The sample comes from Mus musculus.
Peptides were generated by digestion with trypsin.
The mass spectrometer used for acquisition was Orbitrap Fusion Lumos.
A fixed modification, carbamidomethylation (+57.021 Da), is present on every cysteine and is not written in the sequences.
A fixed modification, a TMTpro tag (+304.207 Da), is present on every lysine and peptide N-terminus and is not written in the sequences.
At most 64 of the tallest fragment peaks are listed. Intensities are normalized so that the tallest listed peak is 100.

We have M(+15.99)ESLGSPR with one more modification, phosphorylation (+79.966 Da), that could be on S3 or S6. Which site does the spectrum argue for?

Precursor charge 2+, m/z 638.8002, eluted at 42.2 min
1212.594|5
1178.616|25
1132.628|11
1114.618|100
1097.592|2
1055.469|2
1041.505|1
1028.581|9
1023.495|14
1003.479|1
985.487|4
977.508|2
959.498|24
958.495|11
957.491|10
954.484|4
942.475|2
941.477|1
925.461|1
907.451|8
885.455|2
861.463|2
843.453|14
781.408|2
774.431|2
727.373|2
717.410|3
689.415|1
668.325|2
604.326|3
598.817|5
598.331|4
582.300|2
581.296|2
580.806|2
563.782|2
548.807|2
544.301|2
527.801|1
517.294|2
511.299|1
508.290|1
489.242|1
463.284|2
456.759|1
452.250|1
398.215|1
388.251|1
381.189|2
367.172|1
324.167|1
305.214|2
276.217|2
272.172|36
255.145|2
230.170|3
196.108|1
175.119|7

The modified residue is S6: M(+15.99)ESLGS(+79.97)PR. Checked against b3 at 668.325 and b4 at 781.408: S6 fits, no fit for S3.

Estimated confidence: 0.99
Marked peaks:
ion	m/z
y1	175.12
y2	272.17
b1	452.25
b2	581.30
b3	668.33
b4	781.41
y2-NH3	255.15
y4-H3PO4	398.22
y5-H3PO4	511.30
y6-H3PO4	598.33
y7-H3PO4	727.37
b2-CH4SO	517.29
b3-CH4SO	604.33
b4-CH4SO	717.41
b5-CH4SO	774.43
b6-H3PO4	907.45
intact tag	305.21